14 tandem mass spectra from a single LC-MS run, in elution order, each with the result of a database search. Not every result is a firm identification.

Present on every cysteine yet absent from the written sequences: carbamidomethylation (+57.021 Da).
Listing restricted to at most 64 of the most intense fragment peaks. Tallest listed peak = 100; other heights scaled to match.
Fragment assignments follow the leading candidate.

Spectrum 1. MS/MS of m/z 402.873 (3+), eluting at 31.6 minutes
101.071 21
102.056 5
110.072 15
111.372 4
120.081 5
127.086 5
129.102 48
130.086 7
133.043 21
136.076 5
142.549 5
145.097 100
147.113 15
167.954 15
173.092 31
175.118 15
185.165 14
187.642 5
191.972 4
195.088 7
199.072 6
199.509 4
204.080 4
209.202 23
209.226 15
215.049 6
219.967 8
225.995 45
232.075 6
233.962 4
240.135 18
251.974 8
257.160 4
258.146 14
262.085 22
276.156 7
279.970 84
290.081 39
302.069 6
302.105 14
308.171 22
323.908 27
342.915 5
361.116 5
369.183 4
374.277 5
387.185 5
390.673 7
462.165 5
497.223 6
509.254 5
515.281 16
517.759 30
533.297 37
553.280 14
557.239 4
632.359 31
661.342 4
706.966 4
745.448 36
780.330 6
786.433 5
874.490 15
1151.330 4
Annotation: 102.06 Imm-E | 129.10 y1-H2O | 130.09 y1-NH3 | 133.04 Imm-C(cam) | 145.10 a2 | 147.11 y1 | 173.09 b2 | 258.15 y2-H2O | 276.16 y2 | 308.17 y5-NH3++ | 361.12 internal ACE | 387.19 internal EKE | 462.17 b4 | 509.25 y8-NH3++ | 515.28 y4-H2O | 517.76 y8++ | 533.30 y4 | 553.28 y9++ | 557.24 b5-H2O | 632.36 y5 | 745.45 y6 | 874.49 y7
Likeliest peptide: TACELVEKEK
Conf.: 99%

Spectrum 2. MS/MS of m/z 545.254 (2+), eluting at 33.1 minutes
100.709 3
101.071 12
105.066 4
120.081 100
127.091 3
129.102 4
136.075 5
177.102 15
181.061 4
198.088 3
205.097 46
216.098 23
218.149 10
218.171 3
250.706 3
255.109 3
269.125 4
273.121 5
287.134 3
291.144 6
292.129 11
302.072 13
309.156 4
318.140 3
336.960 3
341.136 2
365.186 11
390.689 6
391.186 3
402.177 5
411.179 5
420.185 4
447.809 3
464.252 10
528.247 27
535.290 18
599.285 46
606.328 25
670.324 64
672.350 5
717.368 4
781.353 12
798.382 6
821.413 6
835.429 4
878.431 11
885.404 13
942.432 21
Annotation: 101.07 Imm-Q | 120.08 Imm-F | 129.10 y1-H2O | 136.08 Imm-Y | 177.10 a2 | 198.09 internal SQ-H2O | 205.10 b2 | 216.10 internal SQ | 218.15 y2 | 255.11 internal GSQ-H2O | 269.13 internal SQA-H2O | 273.12 internal GSQ | 287.13 internal SQA | 292.13 b3 | 365.19 y3 | 391.19 y7-NH3++ | 402.18 b4-H2O | 420.19 b4 | 464.25 y4-CH4SO | 528.25 y4 | 535.29 y5-CH4SO | 599.29 y5 | 606.33 y6-CH4SO | 670.32 y6 | 781.35 y7-NH3 | 798.38 y7 | 821.41 y8-CH4SO | 878.43 y9-CH4SO | 885.40 y8 | 942.43 y9
Likeliest peptide: FGSQAAYM(+15.99)AK
Conf.: 99%

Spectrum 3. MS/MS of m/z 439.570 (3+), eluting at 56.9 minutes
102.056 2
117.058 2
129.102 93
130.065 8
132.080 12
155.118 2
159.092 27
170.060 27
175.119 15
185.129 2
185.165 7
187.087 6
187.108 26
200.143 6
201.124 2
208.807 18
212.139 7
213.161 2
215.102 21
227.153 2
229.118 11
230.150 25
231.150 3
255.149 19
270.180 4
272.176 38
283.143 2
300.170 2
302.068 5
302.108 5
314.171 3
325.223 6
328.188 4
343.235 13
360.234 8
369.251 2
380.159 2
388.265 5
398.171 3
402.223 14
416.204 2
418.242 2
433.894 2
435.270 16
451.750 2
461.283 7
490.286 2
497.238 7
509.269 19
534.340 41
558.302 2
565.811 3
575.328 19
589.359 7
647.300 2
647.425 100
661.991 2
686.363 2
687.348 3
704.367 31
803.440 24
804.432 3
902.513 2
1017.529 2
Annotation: 102.06 Imm-E | 159.09 Imm-W | 175.12 y1 | 231.15 y4++ | 272.18 a2 | 300.17 b2 | 314.17 internal DVV | 328.19 internal IDV | 360.23 y3 | 402.22 y7++ | 433.89 precursor-NH3+++ | 451.75 y8++ | 461.28 y4 | 509.27 y9++ | 558.30 y5-NH3 | 565.81 y10++ | 575.33 y5 | 686.36 y6-H2O | 687.35 y6-NH3 | 704.37 y6 | 803.44 y7 | 902.51 y8 | 1017.53 y9
Likeliest peptide: WIDVVENTGKR
Conf.: 99%

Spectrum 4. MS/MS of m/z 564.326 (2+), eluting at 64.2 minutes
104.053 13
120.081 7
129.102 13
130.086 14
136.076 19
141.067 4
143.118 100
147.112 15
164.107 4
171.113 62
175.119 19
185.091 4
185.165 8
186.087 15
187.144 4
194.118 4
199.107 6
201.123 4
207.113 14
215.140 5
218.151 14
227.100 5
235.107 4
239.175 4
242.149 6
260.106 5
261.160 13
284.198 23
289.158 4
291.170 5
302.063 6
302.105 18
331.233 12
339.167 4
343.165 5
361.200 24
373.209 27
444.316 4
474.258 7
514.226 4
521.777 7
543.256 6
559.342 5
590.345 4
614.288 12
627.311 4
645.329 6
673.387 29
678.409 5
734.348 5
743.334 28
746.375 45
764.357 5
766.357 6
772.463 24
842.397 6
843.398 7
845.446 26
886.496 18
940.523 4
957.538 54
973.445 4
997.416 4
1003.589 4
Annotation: 129.10 y1-H2O | 130.09 y1-NH3 | 143.12 a2 | 147.11 y1 | 171.11 b2 | 186.09 internal AN | 201.12 y2-NH3 | 218.15 y2 | 242.15 b3 | 331.23 y3 | 339.17 b4-NH3 | 444.32 y4 | 559.34 y5 | 673.39 y6 | 772.46 y7 | 886.50 y8 | 957.54 y9
Likeliest peptide: AVANVNDIIAK
Conf.: 99%

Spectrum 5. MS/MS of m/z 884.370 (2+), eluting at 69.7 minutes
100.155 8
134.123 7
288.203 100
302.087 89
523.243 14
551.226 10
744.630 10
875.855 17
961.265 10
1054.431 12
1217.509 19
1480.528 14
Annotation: 288.20 y2 | 551.23 b5 | 875.86 precursor-NH3++ | 1054.43 y8 | 1217.51 y9 | 1480.53 b12
Likeliest peptide: NNQGHYEMDFEDIR
Conf.: 60%

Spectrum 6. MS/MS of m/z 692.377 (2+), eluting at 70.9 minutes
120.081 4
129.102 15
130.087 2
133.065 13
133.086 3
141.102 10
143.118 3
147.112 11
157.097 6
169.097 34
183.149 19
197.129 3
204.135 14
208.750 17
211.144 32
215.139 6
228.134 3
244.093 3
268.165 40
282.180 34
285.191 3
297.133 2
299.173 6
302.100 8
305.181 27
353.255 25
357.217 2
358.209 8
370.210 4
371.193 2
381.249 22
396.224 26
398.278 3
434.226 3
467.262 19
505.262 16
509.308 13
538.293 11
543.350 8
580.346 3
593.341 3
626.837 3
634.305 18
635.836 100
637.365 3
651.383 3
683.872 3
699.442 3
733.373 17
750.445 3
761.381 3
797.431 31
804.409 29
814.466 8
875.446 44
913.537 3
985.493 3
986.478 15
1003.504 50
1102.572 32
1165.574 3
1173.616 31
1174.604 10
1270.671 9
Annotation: 129.10 y1-H2O | 130.09 y1-NH3 | 141.10 internal PA-CO | 147.11 y1 | 169.10 internal PA | 183.15 a2 | 204.14 y2 | 211.14 b2 | 228.13 internal VQ | 268.17 internal PAV | 282.18 b3 | 299.17 internal AVQ | 305.18 y3 | 353.26 a4 | 370.21 internal AVQA | 371.19 internal AAVE | 381.25 b4 | 396.22 internal PAVQ | 434.23 y4 | 467.26 internal PAVQA | 505.26 y5 | 509.31 b5 | 580.35 b6 | 626.84 y13-H2O++ | 634.31 y6 | 635.84 y13++ | 651.38 b7 | 683.87 precursor-NH3++ | 733.37 y7 | 750.45 b8 | 804.41 y8 | 875.45 y9 | 985.49 y10-H2O | 986.48 y10-NH3 | 1003.50 y10 | 1102.57 y11 | 1173.62 y12 | 1270.67 y13
Likeliest peptide: IPAVQAAVEAETGK
Conf.: 99%

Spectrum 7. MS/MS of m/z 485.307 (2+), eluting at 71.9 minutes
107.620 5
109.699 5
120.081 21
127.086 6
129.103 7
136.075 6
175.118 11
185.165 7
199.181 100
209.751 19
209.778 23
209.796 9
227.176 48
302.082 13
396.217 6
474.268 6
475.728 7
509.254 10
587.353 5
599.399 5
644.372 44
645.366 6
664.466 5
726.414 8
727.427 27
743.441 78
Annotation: 129.10 y1-H2O | 199.18 a2 | 227.18 b2 | 474.27 y5 | 587.35 y6 | 644.37 y7 | 726.41 y8-NH3 | 743.44 y8
Likeliest peptide: LIVGLGNVGK
Conf.: 90%

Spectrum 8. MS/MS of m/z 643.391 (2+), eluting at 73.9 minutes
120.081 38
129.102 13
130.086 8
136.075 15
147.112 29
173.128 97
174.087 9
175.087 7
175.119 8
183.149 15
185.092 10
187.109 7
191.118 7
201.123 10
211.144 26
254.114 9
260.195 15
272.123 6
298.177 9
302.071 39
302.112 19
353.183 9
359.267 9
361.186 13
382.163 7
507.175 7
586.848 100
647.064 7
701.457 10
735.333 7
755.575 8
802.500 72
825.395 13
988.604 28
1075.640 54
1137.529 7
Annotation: 129.10 y1-H2O | 130.09 y1-NH3 | 147.11 y1 | 173.13 internal VT-CO | 183.15 a2 | 185.09 internal PS | 187.11 internal SV | 201.12 internal VT | 211.14 b2 | 254.11 internal PSS-H2O | 260.20 y2 | 272.12 internal PSS | 298.18 b3 | 359.27 y3 | 586.85 y12++ | 701.46 y7 | 802.50 y8 | 988.60 y10 | 1075.64 y11
Likeliest peptide: LPSSVTSGVVVIK
Conf.: 99%

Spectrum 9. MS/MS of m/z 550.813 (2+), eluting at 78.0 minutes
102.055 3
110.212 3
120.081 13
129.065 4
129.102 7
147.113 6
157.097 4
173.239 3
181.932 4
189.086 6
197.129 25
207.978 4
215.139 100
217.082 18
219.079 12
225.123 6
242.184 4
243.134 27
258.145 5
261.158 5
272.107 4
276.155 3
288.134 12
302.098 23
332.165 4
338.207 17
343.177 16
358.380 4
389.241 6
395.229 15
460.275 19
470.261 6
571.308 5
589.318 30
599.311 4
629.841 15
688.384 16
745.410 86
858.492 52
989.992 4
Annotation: 102.06 a1 | 129.10 y1-H2O | 147.11 y1 | 157.10 internal GV | 215.14 a2 | 225.12 b2-H2O | 243.13 b2 | 258.15 y2-H2O | 276.16 y2 | 338.21 b3-H2O | 389.24 y3 | 395.23 b4-H2O | 460.28 y4 | 571.31 y5-H2O | 589.32 y5 | 688.38 y6 | 745.41 y7 | 858.49 y8
Likeliest peptide: EILGVEALEK
Conf.: 99%

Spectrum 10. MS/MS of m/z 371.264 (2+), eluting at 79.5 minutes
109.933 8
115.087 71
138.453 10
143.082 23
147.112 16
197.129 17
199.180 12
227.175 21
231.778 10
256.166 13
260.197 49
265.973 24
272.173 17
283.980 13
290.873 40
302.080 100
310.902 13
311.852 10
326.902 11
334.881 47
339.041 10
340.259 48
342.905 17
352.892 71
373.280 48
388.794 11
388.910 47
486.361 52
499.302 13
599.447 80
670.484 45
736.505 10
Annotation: 115.09 a2 | 143.08 b2 | 147.11 y1 | 199.18 internal LL-CO | 227.18 internal LL | 256.17 b3 | 260.20 y2 | 340.26 internal LLL | 373.28 y3 | 486.36 y4 | 599.45 y5 | 670.48 y6
Likeliest peptide: AALLLLK
Conf.: 98%

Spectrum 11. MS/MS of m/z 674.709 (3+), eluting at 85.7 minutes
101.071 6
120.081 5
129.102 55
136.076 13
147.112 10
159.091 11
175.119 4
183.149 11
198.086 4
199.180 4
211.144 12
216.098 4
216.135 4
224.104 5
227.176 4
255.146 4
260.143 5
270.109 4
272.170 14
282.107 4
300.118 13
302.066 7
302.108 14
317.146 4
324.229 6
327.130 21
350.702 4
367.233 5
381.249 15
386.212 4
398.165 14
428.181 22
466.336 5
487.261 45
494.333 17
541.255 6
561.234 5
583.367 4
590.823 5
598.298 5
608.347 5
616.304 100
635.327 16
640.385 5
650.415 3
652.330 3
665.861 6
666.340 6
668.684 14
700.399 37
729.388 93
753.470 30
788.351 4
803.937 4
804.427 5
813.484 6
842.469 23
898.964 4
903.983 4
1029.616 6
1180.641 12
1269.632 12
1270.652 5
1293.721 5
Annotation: 101.07 Imm-Q | 175.12 y1 | 183.15 internal PI-CO | 198.09 internal TN-H2O | 199.18 internal II-CO | 211.14 internal PI | 216.10 internal TN | 227.18 internal II | 255.15 y2-NH3 | 260.14 b2 | 272.17 y2 | 282.11 internal PSD-H2O | 300.12 internal PSD | 324.23 internal PII | 381.25 internal PIIG | 386.21 y3 | 487.26 y4 | 494.33 internal PIIGI | 583.37 b5 | 590.82 b11++ | 598.30 y5-H2O | 616.30 y5 | 635.33 y11++ | 640.39 b6 | 729.39 y6 | 753.47 b7 | 842.47 y7 | 1180.64 b11 | 1269.63 y11 | 1293.72 b12
Likeliest peptide: MKPIIGIPSDQLIETNPR
Conf.: 99%

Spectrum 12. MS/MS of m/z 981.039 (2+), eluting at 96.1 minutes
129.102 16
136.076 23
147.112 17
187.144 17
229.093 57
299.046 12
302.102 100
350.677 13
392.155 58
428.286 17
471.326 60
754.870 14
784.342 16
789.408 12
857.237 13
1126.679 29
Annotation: 129.10 y1-H2O | 136.08 Imm-Y | 147.11 y1 | 229.09 b2 | 392.16 b3 | 471.33 y4 | 1126.68 y10
Likeliest peptide: NNYQTTLNLLDSLPVKK
Conf.: 90%

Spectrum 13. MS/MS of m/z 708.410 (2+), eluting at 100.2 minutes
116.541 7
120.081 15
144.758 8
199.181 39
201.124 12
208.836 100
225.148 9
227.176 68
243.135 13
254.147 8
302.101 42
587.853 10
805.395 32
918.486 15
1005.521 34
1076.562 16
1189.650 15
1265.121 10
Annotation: 199.18 a2 | 201.12 internal SI | 227.18 b2 | 243.14 internal LE | 805.40 y7 | 918.49 y8 | 1005.52 y9 | 1076.56 y10 | 1189.65 y11
Likeliest peptide: LLLASILENSSQK
Conf.: 90%

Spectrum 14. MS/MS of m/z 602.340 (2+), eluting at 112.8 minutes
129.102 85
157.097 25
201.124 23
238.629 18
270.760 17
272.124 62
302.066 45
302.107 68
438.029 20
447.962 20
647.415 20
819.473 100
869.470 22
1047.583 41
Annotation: 129.10 a2 | 157.10 b2 | 272.12 b3 | 819.47 y7 | 1047.58 y9
Likeliest peptide: GVDLGDFLVIR
Conf.: 90%

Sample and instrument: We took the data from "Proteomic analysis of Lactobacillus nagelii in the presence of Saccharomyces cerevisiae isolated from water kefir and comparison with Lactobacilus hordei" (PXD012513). Cultures TCA-precipitated, acetone washed, urea lysis with glass-bead disruption, DTT reduction, chloroacetamide alkylation, trypsin digestion, C18 desalting; nanoLC C18 120 min gradient on Q Exactive HF, data-dependent HCD, label-free. Experimental condition: organism: Liquorilactobacillus hordei; strain: TMW 1.1822; material: whole culture cells; treatment: none (single culture); time: 10 hour; medium: water kefir medium. enzyme=trypsin. Recorded with HCD fragmentation (instrument: Q Exactive HF).